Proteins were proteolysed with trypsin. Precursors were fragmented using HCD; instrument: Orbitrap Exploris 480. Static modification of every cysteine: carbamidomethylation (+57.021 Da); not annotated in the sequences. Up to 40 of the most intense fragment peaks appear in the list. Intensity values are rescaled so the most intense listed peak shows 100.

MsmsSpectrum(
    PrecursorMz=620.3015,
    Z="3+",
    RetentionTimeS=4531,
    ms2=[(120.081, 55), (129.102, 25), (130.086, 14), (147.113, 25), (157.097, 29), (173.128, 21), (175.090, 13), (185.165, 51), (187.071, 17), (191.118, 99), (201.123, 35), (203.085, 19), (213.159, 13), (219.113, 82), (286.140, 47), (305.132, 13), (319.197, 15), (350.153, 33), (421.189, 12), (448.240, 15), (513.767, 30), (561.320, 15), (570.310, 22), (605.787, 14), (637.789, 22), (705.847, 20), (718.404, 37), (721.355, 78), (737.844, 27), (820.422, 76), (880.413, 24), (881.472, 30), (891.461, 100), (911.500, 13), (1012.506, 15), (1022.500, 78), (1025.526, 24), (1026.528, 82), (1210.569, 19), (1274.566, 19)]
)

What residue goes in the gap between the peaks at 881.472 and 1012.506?
The gap comes to 131.034. The residue that fits is methionine (M), residue mass 131.040.

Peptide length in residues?
Residues: 17.

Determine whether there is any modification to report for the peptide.
Yes, it is modified: oxidation on M8.

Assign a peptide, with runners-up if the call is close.
VGEVTVDM[+15.9949]MYGGMRGIK
Confidence: good
Runners-up: nothing close

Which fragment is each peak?
129.102 = a2, 130.086 = y1-NH3, 147.113 = y1, 157.097 = b2, 286.140 = b3, 605.787 = y11-CH4SO++, 637.789 = y11++, 705.847 = y13-CH4SO++, 718.404 = y7, 737.844 = y13++, 880.413 = y16++, 881.472 = y8, 1012.506 = y9, 1210.569 = y11-CH4SO, 1274.566 = y11

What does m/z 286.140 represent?
Ion: b3. m/z: 286.140. Corresponds to the first 3 residues (VGE), charge 1+.

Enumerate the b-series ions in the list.
b2 and b3.

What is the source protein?
Citrate synthase (LOC113496076, A0A7E5VS57), residues 62 to 78.

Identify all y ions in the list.
y1, y7, y8, y9, y11, y13 and y16.